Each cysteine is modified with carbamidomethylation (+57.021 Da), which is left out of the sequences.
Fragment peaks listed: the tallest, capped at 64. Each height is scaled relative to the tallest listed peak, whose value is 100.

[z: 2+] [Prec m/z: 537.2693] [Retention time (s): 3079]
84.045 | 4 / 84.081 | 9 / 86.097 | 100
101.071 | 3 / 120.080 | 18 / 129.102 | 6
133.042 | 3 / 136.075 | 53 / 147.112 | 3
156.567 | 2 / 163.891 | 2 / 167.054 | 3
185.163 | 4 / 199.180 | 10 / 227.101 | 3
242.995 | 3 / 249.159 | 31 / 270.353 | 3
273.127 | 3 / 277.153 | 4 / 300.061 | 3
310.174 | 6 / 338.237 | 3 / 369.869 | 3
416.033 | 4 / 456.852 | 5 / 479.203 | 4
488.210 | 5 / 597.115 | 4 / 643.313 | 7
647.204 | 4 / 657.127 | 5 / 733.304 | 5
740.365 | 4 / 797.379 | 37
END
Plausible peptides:
* LYGPFGEYK | high, 99%
Modifications: none
Theoretical neutral mass: 1072.5229 Da
Backbone bonds with an ion: 5 of 8
Order not fixed by the main ion series: L1-Y2, F5-E7
Fragment annotation:
- 86.097: imm. L/I
- 136.075: imm. Y
- 797.379: y(7)
- 249.159: a(2)
- 120.080: imm. F
- 84.081: imm. K-NH3
- 643.313: y(5)
- 129.102: y(1)-H2O
- 310.174: y(2)
- 84.045: imm. E-H2O
- 740.365: y(6)
- 277.153: b(2)
- 147.112: y(1)

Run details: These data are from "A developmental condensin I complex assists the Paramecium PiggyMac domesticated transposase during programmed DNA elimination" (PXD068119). The sample originates from Paramecium tetraurelia. The sample was digested using trypsin. The peptides were measured on timsTOF Pro 2.